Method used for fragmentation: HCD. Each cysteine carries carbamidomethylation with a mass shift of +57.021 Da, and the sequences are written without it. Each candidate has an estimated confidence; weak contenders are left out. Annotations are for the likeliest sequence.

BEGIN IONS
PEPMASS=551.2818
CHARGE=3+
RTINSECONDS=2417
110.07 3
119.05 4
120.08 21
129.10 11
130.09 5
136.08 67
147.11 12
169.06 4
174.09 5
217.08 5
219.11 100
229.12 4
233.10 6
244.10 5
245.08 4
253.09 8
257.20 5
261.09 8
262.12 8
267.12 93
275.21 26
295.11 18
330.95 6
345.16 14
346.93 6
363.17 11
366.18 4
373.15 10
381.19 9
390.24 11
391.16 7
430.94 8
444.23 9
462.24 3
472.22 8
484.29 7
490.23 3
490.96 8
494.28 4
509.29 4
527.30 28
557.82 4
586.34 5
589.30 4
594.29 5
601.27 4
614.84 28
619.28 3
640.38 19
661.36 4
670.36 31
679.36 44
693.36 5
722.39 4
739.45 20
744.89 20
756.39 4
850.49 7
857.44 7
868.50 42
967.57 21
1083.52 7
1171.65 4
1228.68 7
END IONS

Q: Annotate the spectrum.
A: 147.11 -> y1 +K, 275.21 -> y2 +K, 390.24 -> y3 +D, 527.30 -> y4 +H, 640.38 -> y5 +I, 739.45 -> y6 +V, 868.50 -> y7 +E, 967.57 -> y8 +V, 484.29 -> y8²⁺, 557.82 -> y9²⁺ +F, 1171.65 -> y10 +G, 586.34 -> y10²⁺, 1228.68 -> y11 +G, 614.84 -> y11²⁺, 679.36 -> y12²⁺ +E, 744.89 -> y13²⁺ +M, 295.11 -> b2 +YM, 129.10 -> y1-H2O, 130.09 -> y1-NH3, 257.20 -> y2-H2O, 509.29 -> y4-H2O, 850.49 -> y7-H2O, 670.36 -> y12-H2O²⁺, 267.12 -> a2, 229.12 -> int. VE, 233.10 -> int. ME-CO, 244.10 -> int. EGG, 253.09 -> int. HD, 261.09 -> int. ME, 262.12 -> int. GGF, 366.18 -> int. IHD, 381.19 -> int. HDK, 391.16 -> int. EGGF, 494.28 -> int. IHDK, 110.07 -> imm. H, 120.08 -> imm. F, 136.08 -> imm. Y

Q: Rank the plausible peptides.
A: YMEGGFVEVIHDKK (confidence 0.99)

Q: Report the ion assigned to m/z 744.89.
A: Ion: y13²⁺. m/z: 744.89. Corresponds to the last 13 residues (MEGGFVEVIHDKK), charge 2+.